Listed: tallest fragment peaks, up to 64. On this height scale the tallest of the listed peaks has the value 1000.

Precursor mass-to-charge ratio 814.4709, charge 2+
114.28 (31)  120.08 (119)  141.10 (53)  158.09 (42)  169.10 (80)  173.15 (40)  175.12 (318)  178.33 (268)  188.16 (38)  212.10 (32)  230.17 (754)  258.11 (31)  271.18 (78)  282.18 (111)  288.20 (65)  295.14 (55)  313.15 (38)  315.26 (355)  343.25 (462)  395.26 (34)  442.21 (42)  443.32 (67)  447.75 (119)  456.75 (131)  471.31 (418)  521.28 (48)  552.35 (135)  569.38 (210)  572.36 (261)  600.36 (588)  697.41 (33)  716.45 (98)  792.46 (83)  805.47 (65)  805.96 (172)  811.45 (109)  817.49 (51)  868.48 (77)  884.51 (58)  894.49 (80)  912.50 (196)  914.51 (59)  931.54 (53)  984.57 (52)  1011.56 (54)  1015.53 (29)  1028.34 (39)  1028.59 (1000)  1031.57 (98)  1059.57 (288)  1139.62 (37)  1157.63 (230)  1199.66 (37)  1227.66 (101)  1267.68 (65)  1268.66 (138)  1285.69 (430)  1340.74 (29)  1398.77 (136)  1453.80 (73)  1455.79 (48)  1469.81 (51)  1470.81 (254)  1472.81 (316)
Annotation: 175.12 y1, 288.20 y2, 569.38 y5, 716.45 y6, 817.49 y7, 931.54 y8, 1028.59 y9, 1157.63 y10, 1285.69 y11, 343.25 b1, 471.31 b2, 600.36 b3, 697.41 b4, 811.45 b5, 912.50 b6, 1059.57 b7, 1227.66 b9, 1340.74 b10, 158.09 y1-NH3, 271.18 y2-NH3, 552.35 y5-NH3, 914.51 y8-NH3, 1011.56 y9-NH3, 1139.62 y10-H2O, 1267.68 y11-H2O, 1268.66 y11-NH3, 894.49 b6-H2O, 315.26 a1, 443.32 a2, 572.36 a3, 884.51 a6, 1031.57 a7, 1199.66 a9, 805.47 p-H2O++, 805.96 p-NH3++, 141.10 internal-PA-CO, 169.10 internal-PA, 212.10 internal-PN, 258.11 internal-QE, 282.18 internal-PAI, 295.14 internal-PNT-H2O, 313.15 internal-PNT, 395.26 internal-PAIL, 120.08 imm. F, 230.17 tag ion
ID: [TMT6plex]-IQEPNTFPAILR [99%]
PTMs: a TMT 6/10/11-plex tag on the N-terminus; Chemical formula: C72[13C]4H123N18[15N]O20; Calculated mass: 1626.9296 Da; Share of listed intensity explained: 81%; Bond coverage: 10 of 11; Protein match: N-acetylglucosamine-6-sulfatase (GNS, P15586); Protein positions: 126-137; Protein's organism: Homo sapiens; Measured neutral mass: 1626.927 Da

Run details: The sample was prepared from Homo sapiens. Conditions of this sample: material: cultured cells. The digest was prepared with trypsin. Fragment spectra were generated by HCD and measured on Orbitrap Fusion Lumos.